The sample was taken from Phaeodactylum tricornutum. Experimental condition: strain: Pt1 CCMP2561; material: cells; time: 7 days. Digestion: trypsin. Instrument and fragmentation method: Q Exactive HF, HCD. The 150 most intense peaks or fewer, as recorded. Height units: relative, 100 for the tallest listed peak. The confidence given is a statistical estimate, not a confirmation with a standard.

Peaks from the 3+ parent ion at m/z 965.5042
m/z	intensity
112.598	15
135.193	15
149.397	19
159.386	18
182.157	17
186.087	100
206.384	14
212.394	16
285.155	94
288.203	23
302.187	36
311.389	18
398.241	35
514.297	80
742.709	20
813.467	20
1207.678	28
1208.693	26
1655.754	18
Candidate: ANVLVSQEAGNDVNYISLGHSVIPELR (0.90)
Modified residues: none; Error: -0.9 ppm; Matched intensity: 59%; Backbone bonds with an ion: 6 of 26; Protein match: Uncharacterized protein (PTTT1_LOCUS13864, A0A8J9X341); Species: Phaeodactylum tricornutum; Precursor neutral mass: 2893.491 Da; Order not shown by the fragments: A1-N2, V5-I16, S17-I23, P24-E25, L26-R27
Identified fragments: y2 = 288.203 | y4 = 514.297 | y11 = 1207.678 | b2 = 186.087 | b3 = 285.155 | b4 = 398.241